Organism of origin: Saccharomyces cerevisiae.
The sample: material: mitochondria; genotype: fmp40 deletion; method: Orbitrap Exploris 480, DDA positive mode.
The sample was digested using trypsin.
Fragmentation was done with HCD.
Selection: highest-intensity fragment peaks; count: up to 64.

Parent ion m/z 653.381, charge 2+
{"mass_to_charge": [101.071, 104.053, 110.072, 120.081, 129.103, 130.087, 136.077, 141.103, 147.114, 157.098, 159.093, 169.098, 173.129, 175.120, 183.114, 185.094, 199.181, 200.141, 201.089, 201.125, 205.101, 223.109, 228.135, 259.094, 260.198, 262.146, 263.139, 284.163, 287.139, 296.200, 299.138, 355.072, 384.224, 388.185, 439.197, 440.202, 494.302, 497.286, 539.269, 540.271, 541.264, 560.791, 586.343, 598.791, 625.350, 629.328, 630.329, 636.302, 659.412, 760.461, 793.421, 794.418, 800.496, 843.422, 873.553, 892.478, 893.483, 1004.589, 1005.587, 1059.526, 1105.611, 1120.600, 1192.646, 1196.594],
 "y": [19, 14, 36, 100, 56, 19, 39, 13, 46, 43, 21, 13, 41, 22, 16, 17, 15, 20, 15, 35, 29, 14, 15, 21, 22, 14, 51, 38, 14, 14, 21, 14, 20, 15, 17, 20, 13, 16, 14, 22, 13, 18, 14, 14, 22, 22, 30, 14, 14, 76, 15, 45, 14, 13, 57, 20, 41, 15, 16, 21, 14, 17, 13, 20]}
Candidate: LSTMLTTNAILK
Match confidence: 99%
Mods: none | Explained intensity: 32% | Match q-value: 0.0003 | Species: Saccharomyces cerevisiae | Measured neutral mass: 1304.747 Da
Fragment assignments: immonium M 104.053, y1-H2O 129.103, y1-NH3 130.087, y1 147.114, a2 173.129, b2-H2O 183.114, b2 201.125, y2 260.198, b3-H2O 284.163, TNA internal 287.139, TTNA internal 388.185, y6 659.412, y7 760.461, y8 873.553, y9 1004.589, y9 M+1 1005.587